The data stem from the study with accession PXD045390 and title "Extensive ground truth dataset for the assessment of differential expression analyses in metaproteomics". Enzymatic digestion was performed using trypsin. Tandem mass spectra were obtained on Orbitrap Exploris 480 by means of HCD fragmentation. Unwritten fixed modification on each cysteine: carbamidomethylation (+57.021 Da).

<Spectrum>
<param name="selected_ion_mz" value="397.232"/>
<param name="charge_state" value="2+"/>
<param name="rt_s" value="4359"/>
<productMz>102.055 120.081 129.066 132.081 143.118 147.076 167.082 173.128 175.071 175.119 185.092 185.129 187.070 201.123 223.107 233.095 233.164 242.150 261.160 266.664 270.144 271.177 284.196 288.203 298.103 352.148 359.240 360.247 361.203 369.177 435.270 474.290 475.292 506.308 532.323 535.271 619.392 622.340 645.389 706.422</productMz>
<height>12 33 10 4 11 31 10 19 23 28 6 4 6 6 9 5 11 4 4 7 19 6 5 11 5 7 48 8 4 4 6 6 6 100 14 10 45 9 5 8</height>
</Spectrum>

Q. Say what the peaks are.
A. 175.119 (y1 +R); 288.203 (y2 +I); 359.240 (y3 +A); 506.308 (y4 +F); 619.392 (y5 +L); 706.422 (y6 +S); 175.071 (b2 +SS); 271.177 (y2-NH3); 270.144 (b3-H2O); 147.076 (a2); 173.128 (internal-SL-CO); 185.129 (internal-AI); 201.123 (internal-SL); 233.164 (internal-LF-CO); 261.160 (internal-LF); 120.081 (immonium F)

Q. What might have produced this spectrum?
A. {"SSLFAIR": "high, 99%"}

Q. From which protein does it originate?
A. DUF1254 domain-containing protein (RL1151, Q1MK60, Rhizobium johnstonii), residues 7 to 13.

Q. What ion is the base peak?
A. m/z 506.308, ion y4, the last 4 residues (FAIR), charge 1+.

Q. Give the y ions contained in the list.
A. y1, y2, y3, y4, y5 and y6.